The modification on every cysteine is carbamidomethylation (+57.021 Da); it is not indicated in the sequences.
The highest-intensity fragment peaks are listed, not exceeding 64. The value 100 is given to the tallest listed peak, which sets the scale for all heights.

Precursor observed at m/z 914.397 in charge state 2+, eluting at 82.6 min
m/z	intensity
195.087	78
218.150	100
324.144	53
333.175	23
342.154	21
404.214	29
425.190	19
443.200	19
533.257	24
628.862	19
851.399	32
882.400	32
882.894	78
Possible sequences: {"HGFTSVM(+15.99)M(+15.99)DGSLEADAK": "fairly high, 90%"}
Elemental formula: C75H118N20O29S2
Intensity explained: 76%
Backbone bonds with an ion: 7 of 16
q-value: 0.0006
Residues the ladder does not order: H1-G2, S5-L12, A16-K17
Fragment matches:
ion	m/z
y2+	218.150
y3+	333.175
y4+	404.214
y5+	533.257
b2+	195.087
b3+	342.154
b4+	443.200
b3-H2O+	324.144
b4-H2O+	425.190
p-CH4SO++	882.400

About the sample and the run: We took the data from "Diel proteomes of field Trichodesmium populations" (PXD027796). Field populations of the nitrogen-fixing cyanobacterium Trichodesmium were sampled over a diel cycle in the subtropical Atlantic to follow day-night oscillations of the proteome. Colonies were collected in biological triplicate at several time points, and the study asks how photosynthesis and nitrogen fixation can occur together during the day. Experimental condition: organism: Trichodesmium; material: colonies of mixed morphology; setting: open ocean surface, subtropical Atlantic; extract: SDS protein extract, tryptic digest. Digested with trypsin. Note that the instrument was Q Exactive HF.